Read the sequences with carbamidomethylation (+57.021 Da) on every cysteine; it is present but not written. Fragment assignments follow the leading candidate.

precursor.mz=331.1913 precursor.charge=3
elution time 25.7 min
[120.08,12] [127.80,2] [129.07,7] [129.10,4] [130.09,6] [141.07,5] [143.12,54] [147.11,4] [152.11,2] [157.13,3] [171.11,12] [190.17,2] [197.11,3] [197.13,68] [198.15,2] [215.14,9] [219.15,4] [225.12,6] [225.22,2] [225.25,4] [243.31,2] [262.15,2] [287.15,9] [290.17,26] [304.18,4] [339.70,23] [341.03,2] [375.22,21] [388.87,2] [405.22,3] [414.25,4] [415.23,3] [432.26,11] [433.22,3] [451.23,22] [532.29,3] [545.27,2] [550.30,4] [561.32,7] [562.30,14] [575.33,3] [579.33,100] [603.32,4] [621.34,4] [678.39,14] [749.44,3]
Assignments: 147.11: y1 +K, 432.26: y3 +RE, 579.33: y4 +F, 290.17: y4++, 678.39: y5 +V, 339.70: y5++, 749.44: y6 +A, 375.22: y6++, 129.10: y1-H2O, 130.09: y1-NH3, 414.25: y3-H2O, 415.23: y3-NH3, 561.32: y4-H2O, 562.30: y4-NH3, 225.12: b2-H2O, 215.14: a2, 143.12: internal AV-CO, 171.11: internal AV, 304.18: internal FR, 433.22: internal FRE, 532.29: internal VFRE, 120.08: Imm-F
Candidates:
1. ELAVFREK: confident
Chemical formula: C45H74N12O13
Intensity explained: 68%
Bond coverage: 5 of 7
Protein: Insulin-like growth factor-binding protein 2 (IGFBP2, P18065)
Location: 187-194
Species: Homo sapiens
Precursor neutral mass: 990.552 Da

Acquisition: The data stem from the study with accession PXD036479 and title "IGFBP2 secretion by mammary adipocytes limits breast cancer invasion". The sample material stems from Homo sapiens. Sample details: material: conditioned medium; extract: GFP-trap immunoprecipitation after DTBP cross-linking. The digest was prepared with trypsin. The peptide ions were fragmented by HCD; the mass spectrometer was Q Exactive HF.